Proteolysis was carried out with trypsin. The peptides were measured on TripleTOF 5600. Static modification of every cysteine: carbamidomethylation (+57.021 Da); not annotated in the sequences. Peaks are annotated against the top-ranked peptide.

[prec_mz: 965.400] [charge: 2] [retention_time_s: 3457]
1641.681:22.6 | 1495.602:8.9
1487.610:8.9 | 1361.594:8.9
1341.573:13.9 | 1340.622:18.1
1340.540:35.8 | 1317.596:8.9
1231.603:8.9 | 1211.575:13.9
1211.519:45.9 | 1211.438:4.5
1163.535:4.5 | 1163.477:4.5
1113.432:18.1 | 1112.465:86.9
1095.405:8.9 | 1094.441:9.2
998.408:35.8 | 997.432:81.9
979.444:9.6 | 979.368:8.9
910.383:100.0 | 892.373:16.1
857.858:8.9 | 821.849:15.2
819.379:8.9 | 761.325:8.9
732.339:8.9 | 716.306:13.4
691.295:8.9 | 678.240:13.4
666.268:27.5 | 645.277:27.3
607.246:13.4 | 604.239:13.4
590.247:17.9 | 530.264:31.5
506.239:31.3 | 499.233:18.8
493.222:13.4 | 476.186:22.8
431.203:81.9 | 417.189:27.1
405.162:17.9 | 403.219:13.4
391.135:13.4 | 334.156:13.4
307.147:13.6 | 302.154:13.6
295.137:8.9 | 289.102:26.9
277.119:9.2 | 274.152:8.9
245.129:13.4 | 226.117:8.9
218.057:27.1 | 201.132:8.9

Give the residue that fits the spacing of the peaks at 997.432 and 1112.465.
The observed gap, 115.033, agrees with the residue mass of aspartate (D), 115.027.

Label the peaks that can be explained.
307.147 -> y2 +CK; 506.239 -> y4 +AQ; 666.268 -> y5 +C; 910.383 -> y7 +PF; 997.432 -> y8 +S; 1112.465 -> y9 +D; 1211.519 -> y10 +V; 1340.540 -> y11 +E; 1487.610 -> y12 +F; 1641.681 -> y14 +PG; 218.057 -> b2 +GC; 289.102 -> b3 +A; 590.247 -> b6 +PGF; 1495.602 -> b14; 417.189 -> y3-H2O; 1094.441 -> y9-H2O; 1095.405 -> y9-NH3; 226.117 -> int(APG); 245.129 -> int(PF); 277.119 -> int(FE); 405.162 -> int(PFC); 530.264 -> int(PGFEV)

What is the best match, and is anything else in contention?
GCAPGFEVDSPFCAQCK (near certain)

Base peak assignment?
The ion at m/z 910.383 is y7, corresponding to the last 7 residues (PFCAQCK), charge 1+.

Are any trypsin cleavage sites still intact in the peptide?
The peptide contains none.